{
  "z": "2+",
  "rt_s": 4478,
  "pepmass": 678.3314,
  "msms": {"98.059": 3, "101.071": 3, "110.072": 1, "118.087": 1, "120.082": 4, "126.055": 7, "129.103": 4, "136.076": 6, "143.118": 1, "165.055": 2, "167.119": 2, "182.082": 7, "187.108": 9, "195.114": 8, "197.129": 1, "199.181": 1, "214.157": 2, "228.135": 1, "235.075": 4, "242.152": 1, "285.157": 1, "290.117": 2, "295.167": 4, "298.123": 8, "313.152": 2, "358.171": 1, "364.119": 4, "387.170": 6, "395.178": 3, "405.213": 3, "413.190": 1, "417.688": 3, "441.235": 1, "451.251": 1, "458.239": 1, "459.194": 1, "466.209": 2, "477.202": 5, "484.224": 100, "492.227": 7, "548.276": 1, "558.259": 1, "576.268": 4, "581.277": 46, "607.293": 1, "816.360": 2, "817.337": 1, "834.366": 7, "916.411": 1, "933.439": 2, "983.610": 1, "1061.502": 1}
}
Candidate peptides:
1) M[+15.9949]SELVSNGVQIY [0.99]
PTMs: oxidation on M1
Molecular formula: C58H94N14O21S
Calculated monoisotopic mass: 1354.6439 Da
Error: +3.2 ppm
Cleavages seen: 8 of 11
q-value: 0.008
Observed mass: 1354.648 Da
Fragment annotation: immonium Q 101.071, immonium Y 136.076, y1 182.082, b2 235.075, y2 295.167, b3 364.119, y3-H2O 405.213, b4-H2O 459.194, b4 477.202, a5 548.276, b5-H2O 558.259, b5 576.268, b8-H2O 816.360, b8-NH3 817.337, b8 834.366, b9-NH3 916.411, b9 933.439, b10 1061.502

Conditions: Species: Homo sapiens. Sample details: extract: MHC class I immunoprecipitated peptides. Which protease was used? None; the peptides were measured undigested. Instrument used: orbitrap.